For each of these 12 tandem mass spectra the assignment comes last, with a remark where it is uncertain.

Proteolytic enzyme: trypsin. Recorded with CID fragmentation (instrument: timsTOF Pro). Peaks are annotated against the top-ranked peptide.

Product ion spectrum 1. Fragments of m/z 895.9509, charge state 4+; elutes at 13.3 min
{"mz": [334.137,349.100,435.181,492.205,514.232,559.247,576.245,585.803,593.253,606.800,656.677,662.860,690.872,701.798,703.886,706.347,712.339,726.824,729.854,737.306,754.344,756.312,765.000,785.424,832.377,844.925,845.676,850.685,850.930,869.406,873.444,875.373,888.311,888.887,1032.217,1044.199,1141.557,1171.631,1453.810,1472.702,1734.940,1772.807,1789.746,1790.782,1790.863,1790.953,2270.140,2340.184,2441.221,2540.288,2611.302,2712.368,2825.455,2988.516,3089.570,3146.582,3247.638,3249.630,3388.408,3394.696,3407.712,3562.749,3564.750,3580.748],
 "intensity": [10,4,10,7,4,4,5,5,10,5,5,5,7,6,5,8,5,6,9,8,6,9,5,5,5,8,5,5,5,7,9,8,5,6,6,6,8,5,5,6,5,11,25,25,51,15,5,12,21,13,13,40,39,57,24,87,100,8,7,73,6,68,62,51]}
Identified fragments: y10 2+ = 585.803, y12 2+ +PL = 690.872, y21 = 2340.184, y22 +T = 2441.221, y23 +V = 2540.288, y24 +A = 2611.302, y25 +T = 2712.368, y26 +I = 2825.455, y27 +Y = 2988.516, y28 +T = 3089.570, y29 +G = 3146.582, y30 +T = 3247.638, y31 +F = 3394.696, b3 +GEF = 334.137, b4 +T = 435.181, b5 +G = 492.205, b6 +T = 593.253, b7 +Y = 756.312, b8 +I = 869.406, parent = 3580.748
Candidate: GEFTGTYITAVTATSNEIKESPLHGTQN[Deamidated]TIN[Deamidated]KR
Posterior probability: 25%
Other possibilities: GEFTGTYITAVTATSNEIKESPLHGTQ[Deamidated]N[Deamidated]TINKR, probability 20%; GEFTGTYITAVTATSNEIKESPLHGTQ[Deamidated]NTIN[Deamidated]KR, probability 15%; GEFTGTYITAVTATSNEIKESPLHGTQN[Deamidated]TINKR at M+1, probability 5%; another sequence or form, probability 35%

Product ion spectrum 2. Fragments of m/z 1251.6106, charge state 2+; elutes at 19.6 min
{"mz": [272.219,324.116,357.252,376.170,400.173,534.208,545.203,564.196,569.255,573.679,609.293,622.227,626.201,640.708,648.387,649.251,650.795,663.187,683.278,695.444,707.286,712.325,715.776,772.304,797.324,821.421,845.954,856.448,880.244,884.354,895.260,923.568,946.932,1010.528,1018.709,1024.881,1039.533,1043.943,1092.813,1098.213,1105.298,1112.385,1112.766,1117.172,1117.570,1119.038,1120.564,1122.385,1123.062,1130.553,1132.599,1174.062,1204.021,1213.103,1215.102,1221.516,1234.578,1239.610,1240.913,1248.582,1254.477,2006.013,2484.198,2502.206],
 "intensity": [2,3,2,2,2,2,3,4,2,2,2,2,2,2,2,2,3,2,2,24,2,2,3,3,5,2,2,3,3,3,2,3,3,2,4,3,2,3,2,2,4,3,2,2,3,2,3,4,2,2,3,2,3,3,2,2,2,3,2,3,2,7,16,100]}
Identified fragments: y3 +LPK = 357.252, y7 = 695.444, y17 = 2006.013, y19 2+ +YA = 1120.564, b5 = 683.278, b6 +N = 797.324, parent = 2502.206
Candidate: FDYAWNPYYGTW[Oxidation]QVPGIALPK
Posterior probability: 30%
Other possibilities: FDYAWNP[Oxidation]YYGTWQVPGIALPK, probability 10%; another sequence or form, probability 60%

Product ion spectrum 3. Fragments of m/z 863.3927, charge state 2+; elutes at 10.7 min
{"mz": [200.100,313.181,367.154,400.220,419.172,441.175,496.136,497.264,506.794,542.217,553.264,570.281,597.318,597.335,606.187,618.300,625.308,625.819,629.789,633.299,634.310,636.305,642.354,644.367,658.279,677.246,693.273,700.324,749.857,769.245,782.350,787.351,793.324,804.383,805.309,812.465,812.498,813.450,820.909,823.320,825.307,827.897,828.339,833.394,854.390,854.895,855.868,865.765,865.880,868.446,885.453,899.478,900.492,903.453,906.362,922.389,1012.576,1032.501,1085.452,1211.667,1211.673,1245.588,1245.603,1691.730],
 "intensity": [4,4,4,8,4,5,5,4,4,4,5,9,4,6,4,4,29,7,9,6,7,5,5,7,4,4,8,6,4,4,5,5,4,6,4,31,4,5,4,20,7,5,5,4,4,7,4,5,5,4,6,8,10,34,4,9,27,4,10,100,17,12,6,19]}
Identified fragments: y7 = 823.320, y8 +V = 922.389, y9 +Y = 1085.452, b6 = 570.281, b8 +AY = 804.383, b9 +V = 903.453, b10 +E = 1032.501, b12 +VN = 1245.603, y6-NH3 = 677.246, y7-H2O = 805.309, b8-NH3 = 787.351
Candidate: QGPTSVAYVEVNNNSM[Oxidation]
Posterior probability: 75%
Other possibilities: another sequence or form, probability 25%

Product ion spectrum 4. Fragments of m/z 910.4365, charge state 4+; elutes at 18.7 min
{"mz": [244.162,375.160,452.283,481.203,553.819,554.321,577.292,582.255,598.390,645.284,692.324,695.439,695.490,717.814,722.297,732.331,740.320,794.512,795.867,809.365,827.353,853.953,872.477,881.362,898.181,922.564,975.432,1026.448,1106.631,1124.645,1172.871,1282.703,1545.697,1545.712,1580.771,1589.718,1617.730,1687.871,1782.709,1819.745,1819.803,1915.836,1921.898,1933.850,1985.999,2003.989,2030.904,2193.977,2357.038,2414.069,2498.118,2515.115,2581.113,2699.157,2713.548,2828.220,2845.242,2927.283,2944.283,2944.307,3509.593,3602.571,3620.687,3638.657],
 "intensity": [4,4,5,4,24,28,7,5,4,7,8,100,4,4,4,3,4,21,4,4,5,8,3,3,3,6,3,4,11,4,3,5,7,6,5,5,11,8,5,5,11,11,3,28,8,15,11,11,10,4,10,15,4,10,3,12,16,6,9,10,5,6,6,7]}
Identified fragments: y2 +PK = 244.162, y6 = 598.390, y7 +P = 695.439, y8 +V = 794.512, y9 +Q = 922.564, b6 = 577.292, b7 +D = 692.324, b15 = 1617.730, b15 2+ = 809.365, b24 = 2845.242, b25 +V = 2944.307, y17-H2O = 2003.989, b10-H2O = 975.432, b23-H2O = 2699.157, b24-NH3 = 2828.220, b25-NH3 = 2927.283, internal PGIAL = 452.283, internal PYYG = 481.203, internal PYYGT = 582.255
Candidate: LSYGGVDVSDKFDYAWNPYYGTW[Dioxidation]QVPGIALPK
Posterior probability: 20%
Other possibilities: LSYGGVDVSDKFDYAW[Dioxidation]NPYYGTWQVPGIALPK, probability 15%; another sequence or form, probability 65%

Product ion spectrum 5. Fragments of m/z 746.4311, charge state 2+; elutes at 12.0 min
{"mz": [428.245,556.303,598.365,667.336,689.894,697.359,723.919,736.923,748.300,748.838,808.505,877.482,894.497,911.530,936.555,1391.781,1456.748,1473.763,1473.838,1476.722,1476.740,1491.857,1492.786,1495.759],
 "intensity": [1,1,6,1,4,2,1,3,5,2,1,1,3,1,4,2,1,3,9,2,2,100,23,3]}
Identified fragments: y8 = 894.497, b6 = 598.365, b8 +LP = 808.505, y6-NH3 = 667.336, y8-NH3 = 877.482, parent = 1491.857
Candidate: TRALGVLPADLN[Ammonia-loss]LR
Posterior probability: 35%
Other possibilities: another sequence or form, probability 65%

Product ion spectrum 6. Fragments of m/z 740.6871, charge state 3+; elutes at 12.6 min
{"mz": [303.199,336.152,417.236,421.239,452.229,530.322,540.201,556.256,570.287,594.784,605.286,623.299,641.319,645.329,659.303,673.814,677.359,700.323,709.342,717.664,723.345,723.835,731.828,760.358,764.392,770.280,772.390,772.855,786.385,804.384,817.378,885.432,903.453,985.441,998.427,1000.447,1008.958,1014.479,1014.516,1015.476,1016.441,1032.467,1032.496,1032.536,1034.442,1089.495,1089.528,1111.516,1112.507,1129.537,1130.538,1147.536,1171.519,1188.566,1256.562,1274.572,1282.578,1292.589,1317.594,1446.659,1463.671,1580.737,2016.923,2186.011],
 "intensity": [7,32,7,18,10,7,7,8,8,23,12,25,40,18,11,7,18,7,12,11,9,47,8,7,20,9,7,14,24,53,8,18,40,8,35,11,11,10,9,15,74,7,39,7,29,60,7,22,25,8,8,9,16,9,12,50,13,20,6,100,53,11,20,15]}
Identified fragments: y3 +VGK = 303.199, y4 +N = 417.236, y5 +L = 530.322, y6 +M[Oxidation] = 677.359, y7 +S = 764.392, y10 +N[Ammonia-loss]NN = 1089.495, y11 +V = 1188.566, y11 2+ = 594.784, y12 +E = 1317.594, y12 2+ = 659.303, b6 = 570.287, b7 +A = 641.319, b8 +Y = 804.384, b9 +V = 903.453, b10 +E = 1032.496, b19 = 2016.923, y11-NH3 = 1171.519, y13-NH3 2+ = 700.323, y15-NH3 2+ = 817.378, b8-H2O = 786.385, b9-H2O = 885.432, b10-H2O = 1014.479, b10-NH3 = 1015.476
Candidate: QGPTSVAYVEVN[Ammonia-loss]NNSM[Oxidation]LNVGK
Posterior probability: 55%
Other possibilities: QGPTSVAYVEVNN[Ammonia-loss]NSM[Oxidation]LNVGK, probability 10%; QGPTSVAYVEVNNN[Ammonia-loss]SM[Oxidation]LNVGK, probability 10%; another sequence or form, probability 25%

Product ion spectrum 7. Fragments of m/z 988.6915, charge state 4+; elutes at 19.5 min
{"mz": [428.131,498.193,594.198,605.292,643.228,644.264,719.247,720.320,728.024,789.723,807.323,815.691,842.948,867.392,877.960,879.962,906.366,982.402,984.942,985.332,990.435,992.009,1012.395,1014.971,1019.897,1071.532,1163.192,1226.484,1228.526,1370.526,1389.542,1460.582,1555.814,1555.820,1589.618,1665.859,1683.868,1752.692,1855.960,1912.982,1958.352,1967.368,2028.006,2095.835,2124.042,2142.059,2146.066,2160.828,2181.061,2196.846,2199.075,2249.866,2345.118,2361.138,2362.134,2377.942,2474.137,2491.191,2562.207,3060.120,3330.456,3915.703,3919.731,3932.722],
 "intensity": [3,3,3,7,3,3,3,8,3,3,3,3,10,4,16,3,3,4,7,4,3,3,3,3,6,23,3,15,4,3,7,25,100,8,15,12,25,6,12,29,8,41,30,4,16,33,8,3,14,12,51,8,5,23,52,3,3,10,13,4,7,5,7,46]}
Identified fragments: y14 = 1555.820, y15 +Q = 1683.868, y16 2+ +A = 877.960, y17 +T = 1855.960, y18 +G = 1912.982, y20 +N[Deamidated]N = 2142.059, y20 2+ = 1071.532, y21 +G = 2199.075, y22 +Y = 2362.134, y23 +E = 2491.191, y24 +A = 2562.207, b6 = 605.292, b7 +D = 720.320, b8 +F = 867.392, b9 +D = 982.402, b11 +DE = 1226.484, b12 +Y = 1389.542, b13 +A = 1460.582, b14 +E = 1589.618, b15 +Y = 1752.692, b20 = 2196.846, y15-H2O = 1665.859, y20-H2O = 2124.042, y21-H2O = 2181.061, y22-NH3 = 2345.118, y23-NH3 = 2474.137, b21-H2O = 2249.866, b22-H2O = 2377.942
Candidate: YGLDGVDFDDEYAEYGN[Deamidated]NGTAQPNDSSFVHLVTALR at M+1
Posterior probability: 90%
Backbone bonds with an ion: 15 of 35

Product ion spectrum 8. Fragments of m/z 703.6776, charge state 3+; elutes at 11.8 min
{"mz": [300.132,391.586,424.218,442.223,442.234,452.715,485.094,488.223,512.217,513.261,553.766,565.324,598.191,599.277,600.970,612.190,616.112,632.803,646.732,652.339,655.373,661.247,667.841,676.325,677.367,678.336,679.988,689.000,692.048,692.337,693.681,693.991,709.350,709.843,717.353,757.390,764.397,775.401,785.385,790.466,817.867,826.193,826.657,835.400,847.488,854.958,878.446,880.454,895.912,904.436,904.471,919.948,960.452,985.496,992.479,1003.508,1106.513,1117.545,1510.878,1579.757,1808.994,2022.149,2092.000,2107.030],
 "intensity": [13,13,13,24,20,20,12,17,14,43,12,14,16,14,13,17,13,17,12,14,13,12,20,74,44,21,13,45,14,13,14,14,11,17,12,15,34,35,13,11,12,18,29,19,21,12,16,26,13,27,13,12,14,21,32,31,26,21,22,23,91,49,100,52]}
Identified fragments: y6 = 677.367, y7 +S = 764.397, y8 +N = 878.446, y9 +N = 992.479, y10 +N = 1106.513, y10 2+ = 553.766, y13 2+ +VEV = 717.353, b5 = 442.234, b6 +A = 513.261, b7 +Y = 676.325, b8 +V = 775.401, b9 +E = 904.436, b10 +V = 1003.508, b11 +N = 1117.545, y9-NH3 2+ = 488.223, y14-NH3 = 1579.757, b5-H2O = 424.218, b8-H2O = 757.390, b10-H2O = 985.496
Candidate: GPTSVAYVEVNNNSM[Oxidation]LNVGK
Posterior probability: 99%
Backbone bonds with an ion: 10 of 19

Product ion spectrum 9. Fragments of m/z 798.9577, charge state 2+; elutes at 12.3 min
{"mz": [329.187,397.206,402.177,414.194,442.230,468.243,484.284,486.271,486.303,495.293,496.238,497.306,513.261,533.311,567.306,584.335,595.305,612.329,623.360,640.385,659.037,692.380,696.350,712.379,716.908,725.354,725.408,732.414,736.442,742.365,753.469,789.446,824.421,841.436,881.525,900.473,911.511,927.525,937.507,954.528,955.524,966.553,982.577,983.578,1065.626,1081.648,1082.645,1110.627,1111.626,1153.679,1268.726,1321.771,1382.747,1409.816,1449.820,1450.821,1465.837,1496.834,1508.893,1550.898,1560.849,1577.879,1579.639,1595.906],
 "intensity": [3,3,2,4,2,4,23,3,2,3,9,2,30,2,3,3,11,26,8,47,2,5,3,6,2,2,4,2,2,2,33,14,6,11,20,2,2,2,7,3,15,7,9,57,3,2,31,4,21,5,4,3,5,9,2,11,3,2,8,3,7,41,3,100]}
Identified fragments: no assignments
Candidate: not identified

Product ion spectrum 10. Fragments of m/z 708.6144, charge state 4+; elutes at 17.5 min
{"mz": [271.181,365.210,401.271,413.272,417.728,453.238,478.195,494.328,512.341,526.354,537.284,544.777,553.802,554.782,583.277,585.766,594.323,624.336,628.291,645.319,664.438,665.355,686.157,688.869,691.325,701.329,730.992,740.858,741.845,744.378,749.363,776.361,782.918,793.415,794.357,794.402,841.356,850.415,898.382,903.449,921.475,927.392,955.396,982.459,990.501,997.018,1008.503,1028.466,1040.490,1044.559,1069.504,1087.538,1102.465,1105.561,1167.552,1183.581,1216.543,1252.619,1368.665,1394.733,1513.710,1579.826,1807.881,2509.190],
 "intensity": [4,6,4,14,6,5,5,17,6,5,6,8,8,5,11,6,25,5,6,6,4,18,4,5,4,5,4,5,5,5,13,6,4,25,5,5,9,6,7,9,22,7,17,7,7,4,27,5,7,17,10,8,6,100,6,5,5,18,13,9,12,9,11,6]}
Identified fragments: y3 +FAK = 365.210, y6 +ASA = 594.323, y7 +A = 665.355, y8 +Q = 793.415, y9 +Q = 921.475, y10 +S = 1008.503, y11 +P = 1105.561, y12 +F = 1252.619, b4 = 413.272, b5 +V = 512.341, b13 2+ = 624.336, b14 +F = 1394.733, b16 +AN = 1579.826, y9-H2O = 903.449, y10-H2O = 990.501, y11-H2O = 1087.538, y11-NH3 2+ = 544.777, b5-H2O = 494.328, b7-H2O = 664.438, b10-H2O = 1044.559, b14-H2O 2+ = 688.869, internal PSQQAA = 583.277
Candidate: VLLSVLGN[Deamidated]HQGAGFANFPSQQAASAFAK
Posterior probability: 55%
Other possibilities: VLLSVLGNHQ[Deamidated]GAGFANFPSQQAASAFAK, probability 30%; another sequence or form, probability 15%

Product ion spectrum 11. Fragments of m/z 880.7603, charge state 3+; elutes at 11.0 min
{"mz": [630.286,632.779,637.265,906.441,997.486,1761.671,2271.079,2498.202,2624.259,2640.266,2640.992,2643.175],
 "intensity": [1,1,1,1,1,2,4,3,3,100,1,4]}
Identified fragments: y7 = 906.441, y17 2+ = 997.486, y19 +NY = 2271.079, y21 +NI = 2498.202, b6-NH3 = 630.286, parent = 2640.266
Candidate: AANINYDTGTKTAYLHFNENVQR
Posterior probability: 60%
Other possibilities: another sequence or form, probability 40%

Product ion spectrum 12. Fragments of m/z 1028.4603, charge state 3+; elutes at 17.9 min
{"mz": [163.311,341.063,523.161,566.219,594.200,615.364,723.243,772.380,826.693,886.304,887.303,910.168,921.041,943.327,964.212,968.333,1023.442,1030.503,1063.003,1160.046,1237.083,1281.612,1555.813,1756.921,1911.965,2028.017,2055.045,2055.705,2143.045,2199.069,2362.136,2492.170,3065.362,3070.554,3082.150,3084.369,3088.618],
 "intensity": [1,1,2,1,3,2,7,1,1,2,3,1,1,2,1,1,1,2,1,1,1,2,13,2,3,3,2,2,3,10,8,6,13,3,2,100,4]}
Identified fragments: y14 = 1555.813, b4 = 523.161, b5 +A = 594.200, b6 +E = 723.243, b7 +Y = 886.304, b8 +G = 943.327, y23-NH3 2+ = 1237.083, b7 iso1 = 887.303
Candidate: DDEYAEYGNNGTAQPNDSSFVHLVTALR
Posterior probability: 90%
Backbone bonds with an ion: 6 of 27